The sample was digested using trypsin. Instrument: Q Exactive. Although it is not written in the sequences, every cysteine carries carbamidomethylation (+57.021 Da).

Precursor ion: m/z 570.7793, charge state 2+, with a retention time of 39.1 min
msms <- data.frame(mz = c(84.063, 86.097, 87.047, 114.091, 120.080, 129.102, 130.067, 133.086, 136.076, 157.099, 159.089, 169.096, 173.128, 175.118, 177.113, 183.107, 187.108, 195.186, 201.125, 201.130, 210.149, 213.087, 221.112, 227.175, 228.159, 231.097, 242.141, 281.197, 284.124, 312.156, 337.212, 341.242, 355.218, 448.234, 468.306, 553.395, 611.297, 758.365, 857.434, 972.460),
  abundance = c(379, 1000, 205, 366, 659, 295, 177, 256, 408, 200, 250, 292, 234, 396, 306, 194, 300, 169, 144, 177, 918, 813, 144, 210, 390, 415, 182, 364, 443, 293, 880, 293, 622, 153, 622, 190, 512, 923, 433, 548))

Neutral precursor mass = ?
The m/z less the proton mass (1.00728), all multiplied by 2, is 1139.544 Da.

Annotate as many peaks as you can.
175.118 is y1, 448.234 is y3, 611.297 is y4, 758.365 is y5, 857.434 is y6, 972.460 is y7, 169.096 is b2, 284.124 is b3, 312.156 is internal-PDV, 86.097 is imm. L/I, 120.080 is imm. F, 136.076 is imm. Y

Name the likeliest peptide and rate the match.
APDVFYCLR (99%)

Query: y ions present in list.
y1, y3, y4, y5, y6 and y7.

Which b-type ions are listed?
b2 and b3.

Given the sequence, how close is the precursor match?
The error is +0.6 ppm relative to the theoretical m/z of 570.7790.

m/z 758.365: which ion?
m/z 758.365 represents y5, namely the last 5 residues (FYCLR), charge 1+.